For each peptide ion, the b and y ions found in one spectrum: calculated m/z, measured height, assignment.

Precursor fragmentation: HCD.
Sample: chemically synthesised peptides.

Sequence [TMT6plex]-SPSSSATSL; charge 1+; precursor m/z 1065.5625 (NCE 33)
* 219.134 : 2 [y2]
* 317.202 : 100 [b1]
* 320.182 : 3 [y3]
* 501.287 : 26 [b3]
* 588.319 : 37 [b4]
* 675.351 : 52 [b5]
* 746.388 : 61 [b6]
* 749.368 : 52 [y8]
* 847.436 : 57 [b7]
* 934.468 : 33 [b8]

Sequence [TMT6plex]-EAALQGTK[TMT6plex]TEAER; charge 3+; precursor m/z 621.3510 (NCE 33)
* 175.119 : 79 [y1]
* 359.213 : 23 [b1]
* 375.199 : 29 [y3]
* 430.250 : 18 [b2]
* 501.287 : 31 [b3]
* 560.812 : 15 [y8++]
* 614.371 : 35 [b4]
* 624.841 : 12 [y9++]
* 629.382 : 29 [b8++]
* 679.906 : 11 [b9++]
* 681.383 : 14 [y10++]
* 716.901 : 28 [y11++]
* 742.430 : 15 [b5]
* 744.427 : 73 [b10++]
* 752.420 : 55 [y12++]
* 779.946 : 25 [b11++]
* 844.467 : 100 [b12++]

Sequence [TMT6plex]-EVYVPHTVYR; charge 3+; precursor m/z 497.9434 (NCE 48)
* 175.119 : 28 [y1]
* 338.182 : 14 [y2]
* 359.213 : 100 [b1]
* 437.251 : 8 [y3]
* 458.281 : 100 [b2]
* 538.298 : 25 [y4]
* 621.345 : 52 [b3]
* 675.357 : 9 [y5]
* 720.413 : 10 [b4]
* 772.410 : 9 [y6]

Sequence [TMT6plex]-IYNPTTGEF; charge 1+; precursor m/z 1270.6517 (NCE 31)
* 343.254 : 44 [b1]
* 453.198 : 3 [y4]
* 506.318 : 47 [b2]
* 554.246 : 1 [y5]
* 620.361 : 100 [b3]
* 651.298 : 20 [y6]
* 717.413 : 9 [b4]
* 765.341 : 3 [y7]
* 818.461 : 20 [b5]
* 919.509 : 13 [b6]
* 976.530 : 8 [b7]
* 1105.573 : 16 [b8]